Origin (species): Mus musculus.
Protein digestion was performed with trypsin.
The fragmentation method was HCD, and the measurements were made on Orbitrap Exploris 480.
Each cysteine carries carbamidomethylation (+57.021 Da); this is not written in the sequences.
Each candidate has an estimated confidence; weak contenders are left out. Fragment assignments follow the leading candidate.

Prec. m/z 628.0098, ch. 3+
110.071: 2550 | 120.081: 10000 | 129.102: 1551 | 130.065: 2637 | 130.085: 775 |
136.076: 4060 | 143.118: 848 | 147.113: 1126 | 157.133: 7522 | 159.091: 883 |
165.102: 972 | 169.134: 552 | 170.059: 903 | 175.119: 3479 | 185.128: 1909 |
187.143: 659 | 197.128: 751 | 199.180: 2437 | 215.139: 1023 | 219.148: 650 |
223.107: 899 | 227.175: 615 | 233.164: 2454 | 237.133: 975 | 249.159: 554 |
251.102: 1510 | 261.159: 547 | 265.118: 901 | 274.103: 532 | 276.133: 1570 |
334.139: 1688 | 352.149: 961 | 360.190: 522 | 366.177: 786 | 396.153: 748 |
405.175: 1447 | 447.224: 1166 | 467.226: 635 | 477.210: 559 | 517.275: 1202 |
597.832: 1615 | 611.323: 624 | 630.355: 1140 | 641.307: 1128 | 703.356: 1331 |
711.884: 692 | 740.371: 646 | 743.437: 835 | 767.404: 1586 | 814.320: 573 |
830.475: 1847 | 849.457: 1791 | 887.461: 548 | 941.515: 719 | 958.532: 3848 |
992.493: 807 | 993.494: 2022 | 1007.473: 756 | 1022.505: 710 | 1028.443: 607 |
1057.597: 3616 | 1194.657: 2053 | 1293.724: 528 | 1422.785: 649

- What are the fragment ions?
  y1+ 175.119
y4+ 517.275
y5+ 630.355
y6+ 743.437
y7+ 830.475
y8+ 958.532
y9+ 1057.597
y10+ 1194.657
y10++ 597.832
y11+ 1293.724
y12++ 711.884
y14++ 849.457
b2+ 185.128
y13-NH3++ 767.404
a2+ 157.133
precursor++ 941.515
internal-LL-CO 199.180
internal-LL 227.175
internal-IF-CO 233.164
internal-VH 237.133
internal-IF 261.159
internal-FQ 276.133
internal-EVH 366.177
internal-FQE 405.175
immonium H 110.071
immonium F 120.081

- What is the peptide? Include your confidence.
  AIFQEVHVQSLLQVDR
Conf.: 99%

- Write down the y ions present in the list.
  y1, y4, y5, y6, y7, y8, y9, y10, y11, y12 and y14.

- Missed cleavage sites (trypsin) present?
  No missed cleavages.